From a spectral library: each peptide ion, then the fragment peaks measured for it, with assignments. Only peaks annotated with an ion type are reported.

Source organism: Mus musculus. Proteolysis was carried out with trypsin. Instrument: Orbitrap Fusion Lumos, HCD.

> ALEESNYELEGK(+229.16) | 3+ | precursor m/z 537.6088
(136.076 29%) [Y immonium] (157.133 28%) [a2] (184.072 2%) [SN-H2O internal] (185.128 13%) [b2] (188.641 2%) [y1++]
(202.082 6%) [SN internal] (215.139 8%) [LE-CO internal] (217.152 4%) [y2++] (225.123 2%) [LE-H2O internal] (230.170 17%) [tag ion]
(231.097 2%) [EE-CO internal] (241.082 5%) [EE-H2O internal] (243.134 8%) [LE internal] (250.119 2%) [NY-CO internal] (259.092 6%) [EE internal]
(265.118 2%) [YE-CO internal] (272.668 3%) [y3-H2O++] (278.114 3%) [NY internal] (293.113 6%) [YE internal] (313.114 3%) [ESN-H2O internal]
(314.171 5%) [b3] (328.114 5%) [EES-H2O internal] (331.125 3%) [ESN internal] (346.125 2%) [EES internal] (365.146 4%) [SNY internal]
(372.177 3%) [LEE internal] (376.276 21%) [y1] (407.157 2%) [NYE internal] (433.297 100%) [y2] (443.214 3%) [b4]
(460.168 1%) [EESN internal] (494.189 3%) [ESNY internal] (512.234 2%) [b5-H2O] (544.329 15%) [y3-H2O] (562.340 70%) [y3]
(626.278 2%) [b6-H2O] (627.262 2%) [b6-NH3] (644.289 3%) [b6] (657.413 2%) [y4-H2O] (675.423 37%) [y4]
(786.456 4%) [y5-H2O] (789.340 2%) [b7-H2O] (790.323 2%) [b7-NH3] (804.466 10%) [y5] (807.351 7%) [b7]
(967.529 3%) [y6]
Certainty: 99%

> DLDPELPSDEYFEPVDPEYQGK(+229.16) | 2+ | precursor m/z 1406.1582
(120.081 2%) [F immonium] (136.076 2%) [Y immonium] (185.092 4%) [PS internal] (199.108 7%) [PE-CO internal] (201.123 5%) [a2]
(213.087 3%) [DP internal] (227.103 25%) [PE internal] (229.118 3%) [b2] (230.170 7%) [tag ion] (245.077 2%) [DE internal]
(275.103 1%) [EY-H2O internal] (277.119 2%) [FE internal] (282.108 4%) [PSD-H2O internal] (283.144 1%) [YF-CO internal] (293.113 2%) [EY internal]
(300.119 8%) [PSD internal] (311.139 1%) [YF internal] (312.156 3%) [PVD internal] (324.119 1%) [DPE-H2O internal] (332.109 1%) [SDE internal]
(340.187 9%) [PEL internal] (342.130 9%) [DPE internal] (344.145 5%) [b3] (376.276 6%) [y1] (390.167 1%) [PEY internal]
(408.140 2%) [DEY internal] (413.203 1%) [a4] (422.171 1%) [EYF-H2O internal] (429.162 11%) [PSDE internal] (433.298 13%) [y2]
(440.182 2%) [EYF internal] (441.198 4%) [b4] (455.214 3%) [LDPE internal] (495.173 2%) [SDEY internal] (518.226 1%) [PEYQ internal]
(538.252 2%) [PVDPE internal] (542.247 2%) [a5] (544.330 2%) [y3-NH3] (552.231 2%) [b5-H2O] (561.356 11%) [y3]
(570.241 4%) [b5] (592.225 7%) [PSDEY internal] (639.298 2%) [PELPSD internal] (683.325 3%) [b6] (724.419 17%) [y4]
(739.294 3%) [PSDEYF internal] (853.462 2%) [y5] (932.503 3%) [y6-H2O] (933.489 4%) [y6-NH3] (950.515 100%) [y6]
(1047.529 1%) [y7-H2O] (1048.510 1%) [y7-NH3] (1065.541 14%) [y7] (1164.610 2%) [y8] (1243.656 1%) [y9-H2O]
(1261.662 34%) [y9] (1372.696 3%) [y10-H2O] (1390.705 7%) [y10] (1537.773 4%) [y11] (1700.844 1%) [y12]
Certainty: 99%

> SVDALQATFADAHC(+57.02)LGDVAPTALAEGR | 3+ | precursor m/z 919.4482
(120.081 11%) [F immonium] (159.113 75%) [a2] (175.119 9%) [y1] (187.108 36%) [b2] (232.140 27%) [y2]
(284.124 10%) [b3-H2O] (286.140 11%) [VDA internal] (300.156 10%) [DAL internal] (302.135 84%) [b3] (345.177 10%) [a4]
(355.162 12%) [b4-H2O] (361.184 8%) [y3] (369.135 8%) [AHC(+57.02) internal] (373.172 32%) [b4] (432.221 14%) [y4]
(468.246 9%) [b5-H2O] (545.305 12%) [y5] (616.342 13%) [y6] (717.389 10%) [y7] (797.419 7%) [y8-NH3]
(814.442 100%) [y8] (885.479 57%) [y9] (984.547 69%) [y10] (1099.570 25%) [y11] (1127.541 7%) [y22-NH3++]
(1156.596 77%) [y12] (1269.679 48%) [y13] (1412.689 8%) [y14-NH3] (1429.710 61%) [y14] (1566.769 19%) [y15]
(1567.773 25%) [y15 M+1] (1637.807 11%) [y16] (1638.808 14%) [y16 M+1]
Certainty: 99%